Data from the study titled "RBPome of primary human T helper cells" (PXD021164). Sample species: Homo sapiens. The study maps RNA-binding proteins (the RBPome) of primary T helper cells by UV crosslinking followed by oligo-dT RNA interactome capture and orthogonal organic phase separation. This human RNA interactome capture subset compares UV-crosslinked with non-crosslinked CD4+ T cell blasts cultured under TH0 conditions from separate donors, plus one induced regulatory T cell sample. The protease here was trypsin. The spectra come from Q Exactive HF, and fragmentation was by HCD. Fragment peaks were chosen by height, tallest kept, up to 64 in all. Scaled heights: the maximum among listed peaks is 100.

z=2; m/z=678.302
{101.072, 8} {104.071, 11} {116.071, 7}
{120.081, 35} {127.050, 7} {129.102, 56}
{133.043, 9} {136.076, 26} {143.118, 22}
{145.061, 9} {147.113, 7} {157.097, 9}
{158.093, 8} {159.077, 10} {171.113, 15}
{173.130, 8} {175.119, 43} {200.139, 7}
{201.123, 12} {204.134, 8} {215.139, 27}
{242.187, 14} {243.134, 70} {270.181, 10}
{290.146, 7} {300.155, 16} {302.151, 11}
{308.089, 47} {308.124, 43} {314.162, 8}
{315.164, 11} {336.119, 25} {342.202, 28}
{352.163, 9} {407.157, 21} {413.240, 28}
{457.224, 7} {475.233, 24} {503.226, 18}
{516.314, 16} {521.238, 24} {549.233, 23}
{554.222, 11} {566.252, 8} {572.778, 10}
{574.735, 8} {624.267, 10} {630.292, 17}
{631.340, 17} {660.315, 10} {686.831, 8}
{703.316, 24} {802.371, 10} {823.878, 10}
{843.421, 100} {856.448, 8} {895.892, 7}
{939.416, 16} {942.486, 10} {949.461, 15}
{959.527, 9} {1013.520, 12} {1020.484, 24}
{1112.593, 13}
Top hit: D[Carbamidomethyl]YAFVHFEDR
Probability: 40%
Close rivals: [Carbamidomethyl]-DYAFVHFEDR (30%)
The peaks do not settle the modification site.
Observed mass: 1354.589 Da
Assignments (best match):
| m/z | ion |
|---|---|
| 175.119 | y1+ |
| 308.124 | a2+ |
| 120.081 | Imm-F |
| 136.076 | Imm-Y |
| 336.119 | b2+ |
| 475.233 | y7++ |
| 703.316 | y5+ |
| 1020.484 | y8+ |
| 549.233 | y4-NH3+ |
| 407.157 | b3+ |
| 949.461 | y7+ |
| 554.222 | b4+ |
| 802.371 | y6+ |
| 145.061 | a1+ |
| 352.163 | y5++ |
| 158.093 | y1-NH3+ |
| 566.252 | y4+ |
| 290.146 | y2+ |